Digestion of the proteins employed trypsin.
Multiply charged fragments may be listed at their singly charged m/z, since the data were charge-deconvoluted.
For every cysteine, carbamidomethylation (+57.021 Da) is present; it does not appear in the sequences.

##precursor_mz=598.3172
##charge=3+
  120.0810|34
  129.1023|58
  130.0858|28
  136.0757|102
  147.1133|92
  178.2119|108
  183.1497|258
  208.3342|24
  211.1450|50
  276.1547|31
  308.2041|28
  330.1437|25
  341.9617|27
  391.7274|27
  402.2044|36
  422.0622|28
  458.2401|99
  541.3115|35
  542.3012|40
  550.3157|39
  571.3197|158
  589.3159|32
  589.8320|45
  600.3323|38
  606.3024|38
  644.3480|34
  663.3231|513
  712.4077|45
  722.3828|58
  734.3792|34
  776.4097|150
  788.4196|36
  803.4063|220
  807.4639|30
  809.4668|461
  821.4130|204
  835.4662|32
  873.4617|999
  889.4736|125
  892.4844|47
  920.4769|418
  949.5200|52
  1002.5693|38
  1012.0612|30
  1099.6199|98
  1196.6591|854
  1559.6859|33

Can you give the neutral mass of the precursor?
That works out to 1791.930 Da: (m/z − 1.00728) × 3.

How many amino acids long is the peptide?
The peptide is 17 residues long.

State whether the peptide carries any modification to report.
The answer is yes: oxidation on M14.

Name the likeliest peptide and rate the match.
KSGGQIYSVPIGGM(+15.99)VQR - 99%

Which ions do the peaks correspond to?
873.4617,y8
663.3231,y6
809.4668,y8-CH4SO
920.4769,b9
183.1497,PI-CO internal
803.4063,b8-H2O
821.4130,b8
571.3197,b6
776.4097,y7
136.0757,immonium Y
458.2401,b5
211.1450,PI internal
892.4844,a9
712.4077,y7-CH4SO
542.3012,y5-CH4SO
606.3024,y5
402.2044,b8-H2O²⁺
734.3792,b7

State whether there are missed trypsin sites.
The enzyme failed to cut after K1, giving a count of 1.